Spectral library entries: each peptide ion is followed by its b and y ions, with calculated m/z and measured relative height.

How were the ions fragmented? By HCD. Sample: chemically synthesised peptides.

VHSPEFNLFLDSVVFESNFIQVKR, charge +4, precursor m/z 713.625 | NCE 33
'175.119': 31 = y1
'237.135': 16 = b2
'303.214': 19 = y2
'324.167': 22 = b3
'402.282': 12 = y3
'406.190': 28 = b7^2
'462.732': 27 = b8^2
'496.288': 20 = y8^2
'530.341': 30 = y4
'550.262': 25 = b5
'560.809': 19 = y9^2
'634.343': 53 = y10^2
'643.425': 28 = y5
'683.878': 80 = y11^2
'697.330': 17 = b6
'733.412': 21 = y12^2
'776.928': 31 = y13^2
'790.493': 20 = y6
'811.373': 100 = b7
'834.441': 52 = y14^2
'890.983': 58 = y15^2
'904.536': 16 = y7
'924.457': 86 = b8
'964.517': 30 = y16^2
'991.568': 52 = y8
'1071.526': 25 = b9
'1120.611': 43 = y9
'1267.679': 73 = y10
'1366.748': 39 = y11

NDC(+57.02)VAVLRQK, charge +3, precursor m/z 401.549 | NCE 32
'147.113': 50 = y1
'230.077': 17 = b2
'272.682': 13 = y4^2
'275.171': 3 = y2
'322.216': 46 = y5^2
'357.735': 94 = y6^2
'390.108': 5 = b3
'407.269': 37 = y7^2
'431.272': 26 = y3
'487.284': 9 = y8^2
'544.357': 81 = y4
'544.798': 4 = y9^2
'643.425': 51 = y5
'714.462': 100 = y6
'813.531': 16 = y7
'928.467': 3 = b8

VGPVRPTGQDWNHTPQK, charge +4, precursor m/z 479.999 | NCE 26
'147.113': 4 = y1
'157.097': 8 = b2
'305.669': 2 = y5^2
'362.690': 1 = y6^2
'372.224': 6 = y3
'455.730': 5 = y7^2
'473.272': 3 = y4
'513.244': 2 = y8^2
'522.259': 2 = y13^3
'555.281': 7 = y14^3
'587.632': 50 = y15^3
'606.640': 100 = y16^3
'610.331': 2 = y5
'704.834': 2 = y12^2
'909.456': 2 = y16^2
'910.453': 1 = y7
'1025.480': 1 = y8

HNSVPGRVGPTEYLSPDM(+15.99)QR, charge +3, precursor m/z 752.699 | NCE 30
'175.119': 12 = y1
'252.109': 82 = b2
'339.141': 15 = b3
'438.210': 17 = b4
'450.213': 20 = y3
'616.313': 12 = b12^2
'662.293': 16 = y5
'697.844': 5 = b13^2
'749.325': 17 = y6
'754.386': 13 = b14^2
'797.902': 4 = b15^2
'862.409': 4 = y7
'903.942': 5 = b17^2
'909.944': 96 = y16^2
'959.478': 16 = y17^2
'1002.994': 71 = y18^2
'1025.472': 6 = y8
'1060.016': 100 = y19^2

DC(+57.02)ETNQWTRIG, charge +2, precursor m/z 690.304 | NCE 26
'189.123': 19 = y2
'276.065': 100 = b2
'345.224': 77 = y3
'405.107': 47 = b3
'446.272': 86 = y4
'506.155': 24 = b4
'552.775': 2 = y9^2
'596.246': 46 = b9^2
'620.198': 12 = b5
'632.352': 97 = y5
'748.257': 24 = b6
'760.410': 39 = y6
'874.453': 58 = y7
'934.336': 13 = b7
'975.501': 72 = y8
'1035.384': 4 = b8
'1104.543': 60 = y9
'1191.485': 18 = b9

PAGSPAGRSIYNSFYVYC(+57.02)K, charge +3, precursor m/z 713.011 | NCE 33
'147.113': 34 = y1
'169.097': 69 = b2
'226.119': 66 = b3
'307.143': 100 = y2
'313.151': 39 = b4
'470.207': 86 = y3
'538.262': 6 = b7
'569.275': 28 = y4
'586.296': 6 = b12^2
'629.812': 17 = b13^2
'703.347': 12 = b14^2
'732.339': 22 = y5
'784.878': 9 = b15^2
'834.412': 4 = b16^2
'864.414': 6 = y14^2
'879.407': 8 = y6
'894.479': 7 = b10
'912.941': 66 = y15^2
'956.457': 16 = y16^2
'984.967': 66 = y17^2
'1020.486': 61 = y18^2
'1080.482': 8 = y8

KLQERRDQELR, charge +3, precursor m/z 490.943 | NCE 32
'175.119': 51 = y1
'288.203': 95 = y2
'406.248': 9 = b6^2
'408.720': 11 = y6^2
'463.762': 95 = b7^2
'486.770': 69 = y7^2
'499.287': 16 = b4
'545.304': 60 = y4
'592.313': 100 = b9^2
'615.321': 19 = y9^2
'648.855': 21 = b10^2
'660.331': 21 = y5
'671.863': 19 = y10^2